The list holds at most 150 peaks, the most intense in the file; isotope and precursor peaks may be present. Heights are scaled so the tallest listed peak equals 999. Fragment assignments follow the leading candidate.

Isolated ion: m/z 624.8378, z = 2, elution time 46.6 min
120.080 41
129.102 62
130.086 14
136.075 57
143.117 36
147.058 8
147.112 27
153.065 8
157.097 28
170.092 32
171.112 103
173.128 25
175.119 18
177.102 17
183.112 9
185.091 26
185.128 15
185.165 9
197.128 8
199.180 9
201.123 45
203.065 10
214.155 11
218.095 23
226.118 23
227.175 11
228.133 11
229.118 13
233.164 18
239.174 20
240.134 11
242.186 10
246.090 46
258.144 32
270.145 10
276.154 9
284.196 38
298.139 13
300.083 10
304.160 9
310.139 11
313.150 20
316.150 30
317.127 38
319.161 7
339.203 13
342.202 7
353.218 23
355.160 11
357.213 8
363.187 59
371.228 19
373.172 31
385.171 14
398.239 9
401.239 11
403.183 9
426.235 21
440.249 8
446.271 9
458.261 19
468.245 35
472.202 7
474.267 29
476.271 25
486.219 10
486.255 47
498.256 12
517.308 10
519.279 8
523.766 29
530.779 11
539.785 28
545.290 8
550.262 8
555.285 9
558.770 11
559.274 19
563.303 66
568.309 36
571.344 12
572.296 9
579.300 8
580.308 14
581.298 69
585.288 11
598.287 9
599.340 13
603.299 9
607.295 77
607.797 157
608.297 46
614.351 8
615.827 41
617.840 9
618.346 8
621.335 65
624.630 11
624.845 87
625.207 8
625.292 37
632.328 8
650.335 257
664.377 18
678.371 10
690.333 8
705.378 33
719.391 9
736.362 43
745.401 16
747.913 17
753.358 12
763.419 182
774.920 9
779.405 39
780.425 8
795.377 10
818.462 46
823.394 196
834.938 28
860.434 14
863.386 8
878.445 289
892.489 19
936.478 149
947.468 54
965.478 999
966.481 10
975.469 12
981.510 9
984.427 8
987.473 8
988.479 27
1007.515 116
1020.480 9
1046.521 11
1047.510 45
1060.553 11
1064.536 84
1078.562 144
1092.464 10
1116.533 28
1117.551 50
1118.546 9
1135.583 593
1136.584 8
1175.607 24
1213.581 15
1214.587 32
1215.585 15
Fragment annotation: y1 at 147.112, y2 at 276.154, y3 at 363.187, y4 at 476.271, y5 at 563.303, y6 at 650.335, y7 at 763.419, y8 at 878.445, y9 at 965.478, y10 at 1078.562, y10++ at 539.785, y11 at 1135.583, b2 at 171.112, b3 at 284.196, b4 at 371.228, b5 at 486.255, b6 at 599.340, y1-H2O at 129.102, y1-NH3 at 130.086, y2-H2O at 258.144, y4-H2O at 458.261, y5-H2O at 545.290, y6-H2O at 632.328, y7-H2O at 745.401, y8-H2O at 860.434, y9-H2O at 947.468, y10-H2O at 1060.553, y10-H2O++ at 530.779, b4-H2O at 353.218, b5-H2O at 468.245, a2 at 143.117, a6 at 571.344, p-H2O++ at 615.827, int IS-CO at 173.128, int IS-H2O at 183.112, int IS at 201.123, int SD at 203.065, int DI at 229.118, int ISD-H2O at 298.139, int ISD at 316.150, int GISD at 373.172, int ISSL at 401.239, int SDIS at 403.183, y9 iso1 at 966.481, y11 iso1 at 1136.584
Best match: IGISDISSLSEK
Assignment confidence: secure
Not ruled out: none in contention
Formula: C53H93N13O21 | Mass error: +0.1 ppm | Bonds covered: 11 of 11 | Protein: Telomere-associated protein RIF1 (RIF1, Q5UIP0) | Residues: 1700-1711 | Taxon: Homo sapiens | Neutral mass: 1247.661 Da | Stretches of unproven order: none

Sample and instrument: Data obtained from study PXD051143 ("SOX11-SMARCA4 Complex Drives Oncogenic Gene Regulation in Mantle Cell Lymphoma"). Sampled organism(s): Homo sapiens. The sample: strain: JVM2; material: nuclear protein extract; genotype: BioID2 only (control); treatment: doxycycline 0.1 ug/mL and biotin 50 uM; time: 24 h; extract: streptavidin pull-down of biotinylated proteins. The digesting enzyme was trypsin. Acquisition: HCD on Orbitrap Fusion Lumos.